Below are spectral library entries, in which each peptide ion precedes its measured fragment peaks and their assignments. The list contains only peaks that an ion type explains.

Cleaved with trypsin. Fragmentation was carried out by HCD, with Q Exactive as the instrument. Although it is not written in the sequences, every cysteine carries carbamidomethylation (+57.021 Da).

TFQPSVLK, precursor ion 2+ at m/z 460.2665
120.081	338	F immonium
129.102	91	y1-H2O
130.086	66	y1-NH3
147.113	129	y1
215.138	145	y4-NH3++
221.128	999	a2
249.123	117	b2
260.196	153	y2
266.149	78	int. PSV-H2O
276.133	59	int. FQ
284.160	135	int. PSV
327.202	48	y6-H2O++
377.183	52	b3
397.245	47	int. PSVL
446.295	60	y4
543.349	375	y5
653.398	147	y6-H2O
654.383	315	y6-NH3
Chance of being right: 99%